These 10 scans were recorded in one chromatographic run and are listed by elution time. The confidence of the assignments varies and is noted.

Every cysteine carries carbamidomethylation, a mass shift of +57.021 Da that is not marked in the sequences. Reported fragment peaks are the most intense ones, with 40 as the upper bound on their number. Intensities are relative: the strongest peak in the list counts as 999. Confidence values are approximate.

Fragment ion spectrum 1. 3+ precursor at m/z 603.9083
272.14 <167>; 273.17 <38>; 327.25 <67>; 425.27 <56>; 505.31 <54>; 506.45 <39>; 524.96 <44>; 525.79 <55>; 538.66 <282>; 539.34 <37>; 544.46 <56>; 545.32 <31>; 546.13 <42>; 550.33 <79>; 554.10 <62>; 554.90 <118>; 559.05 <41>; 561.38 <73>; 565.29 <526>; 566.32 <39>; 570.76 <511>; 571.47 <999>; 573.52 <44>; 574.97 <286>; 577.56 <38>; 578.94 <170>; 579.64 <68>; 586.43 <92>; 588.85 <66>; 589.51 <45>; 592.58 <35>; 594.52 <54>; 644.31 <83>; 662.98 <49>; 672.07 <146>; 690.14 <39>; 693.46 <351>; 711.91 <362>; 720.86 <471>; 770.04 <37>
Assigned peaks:
  272.14 y2+ +PR
  693.46 y12++
  574.97 y14+++ +RT[+79.9663]
  570.76 b9++
  644.31 y12-H3PO4++
  327.25 b3-H3PO4+
  565.29 b10-H3PO4++
  720.86 b13-H3PO4++
  571.47 p-H3PO4+++
Peptide candidates: {"SRT[+79.9663]PSRQSCSGSS[+79.9663]PR": "40%", "S[+79.9663]RTPSRQSCSGSS[+79.9663]PR": "30%", "anything else": "30%"}
Localization is not certain.
Measured neutral mass: 1808.703 Da

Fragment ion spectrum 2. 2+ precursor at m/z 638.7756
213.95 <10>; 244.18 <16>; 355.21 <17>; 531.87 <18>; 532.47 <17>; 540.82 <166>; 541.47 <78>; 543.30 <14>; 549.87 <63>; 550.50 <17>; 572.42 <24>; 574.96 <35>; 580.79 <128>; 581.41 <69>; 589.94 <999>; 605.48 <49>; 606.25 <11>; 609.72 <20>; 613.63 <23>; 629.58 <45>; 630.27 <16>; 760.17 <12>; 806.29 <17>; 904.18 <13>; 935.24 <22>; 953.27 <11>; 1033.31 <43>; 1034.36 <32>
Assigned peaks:
  1033.31 b8+
  606.25 b5-H3PO4+
  806.29 b7-H3PO4+
  935.24 b8-H3PO4+
  589.94 p-H3PO4++
  629.58 p-H2O++
  1034.36 b8+ 13C
Peptide candidates: {"RGS[+79.9663]RS[+79.9663]SIEPK": "55%", "RGS[+79.9663]RSS[+79.9663]IEPK": "20%", "RGSRS[+79.9663]S[+79.9663]IEPK": "15%"}
Localization is not certain.
Protein: Serine/arginine repetitive matrix protein 2 (Srrm2, Q8BTI8)
Residues: 1626-1635
Measured neutral mass: 1275.537 Da

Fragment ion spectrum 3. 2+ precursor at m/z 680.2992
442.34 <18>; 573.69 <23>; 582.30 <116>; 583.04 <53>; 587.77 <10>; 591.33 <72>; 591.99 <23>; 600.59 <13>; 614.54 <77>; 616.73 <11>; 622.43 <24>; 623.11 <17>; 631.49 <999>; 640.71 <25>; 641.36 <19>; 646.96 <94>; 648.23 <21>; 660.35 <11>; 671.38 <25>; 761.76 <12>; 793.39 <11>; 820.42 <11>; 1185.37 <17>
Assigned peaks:
  442.34 y4+
  591.33 y5-H2O+
  820.42 b7-H3PO4+
  631.49 p-H3PO4++
  671.38 p-H2O++
Peptide candidates: {"SRS[+79.9663]RPSS[+79.9663]PAVR": "55%", "S[+79.9663]RSRPSS[+79.9663]PAVR": "20%", "SRS[+79.9663]RPS[+79.9663]SPAVR": "5%", "SRSRPS[+79.9663]S[+79.9663]PAVR": "5%", "anything else": "15%"}
Localization is not certain.
Protein: Zinc finger Ran-binding domain-containing protein 2 (Zranb2, Q9R020)
Residues: 288-298
Measured neutral mass: 1358.584 Da

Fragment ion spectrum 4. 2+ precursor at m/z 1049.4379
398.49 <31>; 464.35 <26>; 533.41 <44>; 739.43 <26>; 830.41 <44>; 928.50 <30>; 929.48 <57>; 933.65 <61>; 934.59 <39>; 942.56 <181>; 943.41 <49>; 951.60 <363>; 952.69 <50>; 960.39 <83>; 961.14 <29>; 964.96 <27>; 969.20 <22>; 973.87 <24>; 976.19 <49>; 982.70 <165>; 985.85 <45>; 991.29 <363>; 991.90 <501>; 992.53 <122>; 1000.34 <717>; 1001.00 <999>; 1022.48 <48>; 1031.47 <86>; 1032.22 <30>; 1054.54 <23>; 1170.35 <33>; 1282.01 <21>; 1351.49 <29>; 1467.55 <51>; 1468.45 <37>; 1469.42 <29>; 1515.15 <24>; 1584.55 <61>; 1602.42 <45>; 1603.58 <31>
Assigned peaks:
  739.43 y7+
  1170.35 y12+
  1467.55 y15+ +PAE
  464.35 b4+
  928.50 b8+
  533.41 b5-H3PO4+
  830.41 b8-H3PO4+
  1602.42 b16-H3PO4+
  1000.34 p-H3PO4++
  1468.45 y15+ 13C
  1603.58 b16-H3PO4+ 13C
Peptide candidates: {"VRAHS[+79.9663]PAEGASSESSS[+79.9663]PGPK": "55%", "VRAHS[+79.9663]PAEGASSES[+79.9663]SSPGPK": "15%", "VRAHS[+79.9663]PAEGASSESS[+79.9663]SPGPK": "10%", "anything else": "20%"}
Localization is not certain.
Measured neutral mass: 2096.861 Da

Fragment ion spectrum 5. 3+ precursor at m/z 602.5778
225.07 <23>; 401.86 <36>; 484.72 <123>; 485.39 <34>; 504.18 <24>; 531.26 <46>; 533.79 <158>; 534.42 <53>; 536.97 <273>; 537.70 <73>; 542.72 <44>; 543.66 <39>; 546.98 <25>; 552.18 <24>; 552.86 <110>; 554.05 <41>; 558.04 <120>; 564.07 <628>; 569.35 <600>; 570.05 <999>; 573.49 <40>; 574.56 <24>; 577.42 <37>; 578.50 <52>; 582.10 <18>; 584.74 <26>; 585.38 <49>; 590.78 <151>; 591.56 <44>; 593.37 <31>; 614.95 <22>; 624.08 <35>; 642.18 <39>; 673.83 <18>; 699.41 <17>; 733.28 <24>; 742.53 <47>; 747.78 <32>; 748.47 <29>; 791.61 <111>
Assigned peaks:
  533.79 y9++
  577.42 y10++ +S
  747.78 y13++ +S[+79.9663]SS
  791.61 y14++ +S
  225.07 b2+ +SH
  484.72 y9-H3PO4++
  742.53 y14-H3PO4++
  642.18 b7-H3PO4+
  624.08 b12-H3PO4++
  570.05 p-H3PO4+++
Peptide candidates: {"SHSS[+79.9663]SSSPS[+79.9663]PSRVTSR": "35%", "SHS[+79.9663]SSSSPS[+79.9663]PSRVTSR": "15%", "SHSSS[+79.9663]SSPS[+79.9663]PSRVTSR": "10%", "SHSSSSS[+79.9663]PS[+79.9663]PSRVTSR": "10%", "anything else": "30%"}
Localization is not certain.
Measured neutral mass: 1804.712 Da

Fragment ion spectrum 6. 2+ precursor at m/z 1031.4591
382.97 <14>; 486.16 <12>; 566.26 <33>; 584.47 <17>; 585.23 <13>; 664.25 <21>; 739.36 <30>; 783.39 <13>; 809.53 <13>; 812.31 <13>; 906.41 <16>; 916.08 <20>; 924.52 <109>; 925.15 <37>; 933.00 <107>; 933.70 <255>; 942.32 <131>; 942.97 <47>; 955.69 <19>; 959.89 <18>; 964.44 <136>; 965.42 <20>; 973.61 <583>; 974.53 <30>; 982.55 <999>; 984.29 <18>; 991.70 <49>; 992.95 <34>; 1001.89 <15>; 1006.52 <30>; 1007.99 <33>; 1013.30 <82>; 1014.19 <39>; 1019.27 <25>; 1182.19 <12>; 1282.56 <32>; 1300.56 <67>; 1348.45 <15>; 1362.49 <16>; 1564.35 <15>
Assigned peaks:
  664.25 y5+
  566.26 y5-H3PO4+
  783.39 b7-H3PO4+
  1300.56 b12-H3PO4+
  982.55 p-H3PO4++
Peptide candidates: {"RETVVES[+79.9663]QSSQSPS[+79.9663]PKR": "50%", "RETVVESQSSQS[+79.9663]PS[+79.9663]PKR": "25%", "RETVVESQS[+79.9663]SQSPS[+79.9663]PKR": "5%", "anything else": "20%"}
Localization is not certain.
Measured neutral mass: 2060.904 Da

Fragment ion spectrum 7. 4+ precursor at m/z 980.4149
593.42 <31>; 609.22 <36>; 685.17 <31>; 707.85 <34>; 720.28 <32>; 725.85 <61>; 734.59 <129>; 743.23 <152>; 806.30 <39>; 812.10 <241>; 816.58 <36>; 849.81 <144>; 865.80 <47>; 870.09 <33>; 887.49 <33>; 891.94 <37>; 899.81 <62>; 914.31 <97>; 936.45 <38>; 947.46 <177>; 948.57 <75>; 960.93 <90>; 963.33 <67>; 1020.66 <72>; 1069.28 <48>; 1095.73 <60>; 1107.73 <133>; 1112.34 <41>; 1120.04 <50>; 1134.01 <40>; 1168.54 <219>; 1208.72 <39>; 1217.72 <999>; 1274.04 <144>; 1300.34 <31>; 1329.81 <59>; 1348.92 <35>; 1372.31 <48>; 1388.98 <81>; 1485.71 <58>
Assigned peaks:
  1217.72 y21++
  812.10 y21+++
  1274.04 y22++ +L
  849.81 y22+++
  1388.98 y24++ +TE
  1107.73 y29+++
  1485.71 b14+
  743.23 b14++
  891.94 b17++ +PAE
  870.09 y15-H3PO4++
  1120.04 y20-H3PO4++
  1168.54 y21-H3PO4++
  734.59 b14-H2O++
Peptide candidates: {"GKQADVADQQTTELPAENGETENQS[+79.9663]PAS[+79.9663]EEEKEAK": "30%", "GKQADVADQQTTELPAENGET[+79.9663]ENQS[+79.9663]PASEEEKEAK": "25%", "anything else": "45%"}
Localization is not certain.
Measured neutral mass: 3917.630 Da

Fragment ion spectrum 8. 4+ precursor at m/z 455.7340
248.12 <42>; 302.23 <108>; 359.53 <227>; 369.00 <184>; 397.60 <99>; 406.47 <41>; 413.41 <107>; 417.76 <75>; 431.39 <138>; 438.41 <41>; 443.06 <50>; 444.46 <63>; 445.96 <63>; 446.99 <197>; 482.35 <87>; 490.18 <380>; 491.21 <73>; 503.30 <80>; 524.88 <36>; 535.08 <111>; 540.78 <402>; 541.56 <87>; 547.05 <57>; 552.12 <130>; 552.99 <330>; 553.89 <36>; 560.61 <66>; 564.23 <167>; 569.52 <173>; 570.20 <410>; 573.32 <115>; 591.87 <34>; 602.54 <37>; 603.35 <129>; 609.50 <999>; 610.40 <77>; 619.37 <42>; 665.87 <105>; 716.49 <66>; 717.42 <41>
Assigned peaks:
  248.12 y2+ +TK
  490.18 y4+ +NQ
  603.35 y5+ +L
  302.23 y5++
  716.49 y6+ +I
  619.37 y11++
  413.41 y11+++
  540.78 y14+++ +SKS[+79.9663]
  503.30 b9++
  552.99 b10++ +V
  609.50 b11++ +I
  665.87 b12++ +L
  482.35 b13+++ +N
  560.61 b11-H3PO4++
  369.00 b10+++ or b7++
  431.39 p-H3PO4++++
  491.21 y4+ 13C
Peptide candidates: {"ISSKS[+79.9663]PGHMVILNQTK": "65%", "ISS[+79.9663]KSPGHMVILNQTK": "15%", "IS[+79.9663]SKSPGHMVILNQTK": "15%"}
Localization is not certain.
Protein: SAFB-like transcription modulator (Sltm, Q8CH25)
Residues: 548-563
Measured neutral mass: 1818.907 Da

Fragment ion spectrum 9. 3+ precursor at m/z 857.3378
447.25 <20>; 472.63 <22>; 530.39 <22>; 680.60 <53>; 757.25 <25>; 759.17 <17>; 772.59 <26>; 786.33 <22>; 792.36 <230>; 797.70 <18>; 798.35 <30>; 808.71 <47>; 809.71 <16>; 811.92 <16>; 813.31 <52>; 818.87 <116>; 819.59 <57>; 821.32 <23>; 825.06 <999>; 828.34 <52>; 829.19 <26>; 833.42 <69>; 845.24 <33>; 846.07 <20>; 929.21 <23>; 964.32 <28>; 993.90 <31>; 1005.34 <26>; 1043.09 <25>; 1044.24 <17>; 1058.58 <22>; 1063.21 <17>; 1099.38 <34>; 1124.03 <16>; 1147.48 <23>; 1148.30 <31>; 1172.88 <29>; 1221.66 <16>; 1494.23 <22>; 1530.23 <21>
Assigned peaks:
  757.25 b6+
  828.34 b7+ +A
  1058.58 b9+ +DD
  821.32 b14++
  772.59 b14-H3PO4++
  825.06 p-H3PO4+++
  829.19 b7+ 13C
Peptide candidates: {"KFPDRLADDEGDS[+79.9663]DSES[+79.9663]VGQSR": "50%", "KFPDRLADDEGDS[+79.9663]DS[+79.9663]ESVGQSR": "25%", "KFPDRLADDEGDS[+79.9663]DSESVGQS[+79.9663]R": "10%"}
Localization is not certain.
Protein: Tyrosine-protein kinase BAZ1B (Baz1b, Q9Z277)
Residues: 1452-1473
Measured neutral mass: 2568.992 Da

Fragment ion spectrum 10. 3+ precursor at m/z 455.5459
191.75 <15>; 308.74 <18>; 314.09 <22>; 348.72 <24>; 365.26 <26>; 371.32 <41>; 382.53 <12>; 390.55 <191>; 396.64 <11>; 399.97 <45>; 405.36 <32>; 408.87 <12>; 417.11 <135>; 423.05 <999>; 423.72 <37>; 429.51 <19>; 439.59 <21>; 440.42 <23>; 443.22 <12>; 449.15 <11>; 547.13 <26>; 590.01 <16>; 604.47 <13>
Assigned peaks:
  371.32 y3+ +PVR
  314.09 b4++
  440.42 y4-H3PO4+
  348.72 b5-H2O++
  365.26 b6-H3PO4++
  405.36 b6-H2O++
  547.13 b9-H3PO4++
  423.05 p-H3PO4+++
Peptide candidates: {"RRS[+79.9663]FSIS[+79.9663]PVR": "75%", "RRSFS[+79.9663]IS[+79.9663]PVR": "15%", "RRS[+79.9663]FS[+79.9663]ISPVR": "10%"}
Localization is not certain.
Protein: Protein SON (Son, Q9QX47)
Residues: 2025-2034
Measured neutral mass: 1363.616 Da

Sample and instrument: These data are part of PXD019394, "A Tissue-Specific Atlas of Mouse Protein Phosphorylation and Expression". The sample material stems from Mus musculus. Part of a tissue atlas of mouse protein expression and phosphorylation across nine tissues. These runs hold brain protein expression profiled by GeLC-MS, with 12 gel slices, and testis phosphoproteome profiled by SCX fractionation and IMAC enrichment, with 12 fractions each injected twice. The protein sample was treated with trypsin for digestion. Recorded with CID fragmentation (instrument: LTQ Orbitrap). Fragments were measured at unit resolution, so match them within 0.5 m/z.